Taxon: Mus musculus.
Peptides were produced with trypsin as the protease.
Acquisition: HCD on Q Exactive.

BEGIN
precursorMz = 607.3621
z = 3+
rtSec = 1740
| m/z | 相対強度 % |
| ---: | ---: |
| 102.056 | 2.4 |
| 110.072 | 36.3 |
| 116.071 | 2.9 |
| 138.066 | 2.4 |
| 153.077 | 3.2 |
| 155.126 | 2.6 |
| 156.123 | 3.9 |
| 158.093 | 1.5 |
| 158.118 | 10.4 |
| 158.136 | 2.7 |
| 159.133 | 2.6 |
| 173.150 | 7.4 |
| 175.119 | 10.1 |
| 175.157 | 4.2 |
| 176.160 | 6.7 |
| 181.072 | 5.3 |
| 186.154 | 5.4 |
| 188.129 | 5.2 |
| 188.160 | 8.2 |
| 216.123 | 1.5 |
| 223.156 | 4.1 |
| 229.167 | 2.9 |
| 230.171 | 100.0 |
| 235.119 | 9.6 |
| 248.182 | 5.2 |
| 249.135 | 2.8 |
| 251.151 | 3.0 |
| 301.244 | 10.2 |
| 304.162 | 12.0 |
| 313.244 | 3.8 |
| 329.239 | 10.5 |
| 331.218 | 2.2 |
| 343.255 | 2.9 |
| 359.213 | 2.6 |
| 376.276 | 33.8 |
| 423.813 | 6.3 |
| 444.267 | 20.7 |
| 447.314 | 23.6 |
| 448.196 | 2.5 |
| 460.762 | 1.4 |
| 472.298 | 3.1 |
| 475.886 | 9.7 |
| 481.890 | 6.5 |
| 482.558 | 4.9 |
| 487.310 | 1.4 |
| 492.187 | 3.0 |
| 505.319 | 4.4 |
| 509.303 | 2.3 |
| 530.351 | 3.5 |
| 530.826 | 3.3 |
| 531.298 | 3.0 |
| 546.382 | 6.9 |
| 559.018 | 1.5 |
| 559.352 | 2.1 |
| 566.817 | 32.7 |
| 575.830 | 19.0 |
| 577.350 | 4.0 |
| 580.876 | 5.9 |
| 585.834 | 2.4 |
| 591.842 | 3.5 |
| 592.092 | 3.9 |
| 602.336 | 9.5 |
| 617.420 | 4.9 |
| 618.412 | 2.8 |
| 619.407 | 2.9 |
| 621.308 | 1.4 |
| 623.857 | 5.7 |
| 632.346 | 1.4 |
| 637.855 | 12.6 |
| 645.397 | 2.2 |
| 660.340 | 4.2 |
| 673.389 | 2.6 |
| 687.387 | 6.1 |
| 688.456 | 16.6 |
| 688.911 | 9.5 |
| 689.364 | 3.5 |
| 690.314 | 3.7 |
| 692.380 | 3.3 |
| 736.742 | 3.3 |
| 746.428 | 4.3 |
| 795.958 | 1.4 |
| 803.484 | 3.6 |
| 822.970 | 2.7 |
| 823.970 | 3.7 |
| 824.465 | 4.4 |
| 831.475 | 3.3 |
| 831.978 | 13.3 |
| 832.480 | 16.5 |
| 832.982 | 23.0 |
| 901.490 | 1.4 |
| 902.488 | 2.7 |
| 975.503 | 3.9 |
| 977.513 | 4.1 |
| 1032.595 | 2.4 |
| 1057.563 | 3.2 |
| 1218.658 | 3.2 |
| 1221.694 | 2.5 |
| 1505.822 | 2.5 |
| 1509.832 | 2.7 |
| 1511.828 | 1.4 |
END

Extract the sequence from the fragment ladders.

The precursor is at m/z 607.3621, its charge is 3+, and its neutral mass is 1819.064 Da.

Here is the y series, read from the C-terminus and starting from water plus a proton (19.018):
y1 376.276: +357.258 = K(+229.16)
y2 447.314: +71.038 = A
y3 546.382: +99.068 = V
y4 617.420: +71.038 = A
y5 688.456: +71.036 = A
y6 803.484: +115.028 = D
From the end of the y ladder to the whole peptide (MH+): 1016.59 = unidentified residues

b series, reading in from the N-terminus, initial value a proton (1.007):
b1 329.239: +328.232 = V with the terminal +229.16
b2 444.267: +115.028 = D
b3 531.298: +87.031 = S
b4 660.340: +129.042 = E

Joining the ladders at b 660.340 and y 803.484: 357.26 = K(+229.16)

This spectrum was matched to [+229.1629]-VDSEK[+229.1629]DAAVAK[+229.1629], which has a computed mass of 1819.066 Da.

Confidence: very high, 99%
Fragment ions: y1 (376.276), y2 (447.314), y3 (546.382), y4 (617.420), y5 (688.456), y6 (803.484), y7++ (580.876), y8++ (645.397), y9++ (688.911), y10++ (746.428), b1 (329.239), b2 (444.267), b3 (531.298), b4 (660.340), b5++ (509.303), b6++ (566.817), b7++ (602.336), b8++ (637.855), b9++ (687.387), a1 (301.244), a4 (632.346), int(DSEK[+229.1629]) (689.364), imm(E) (102.056), intact tag (230.171)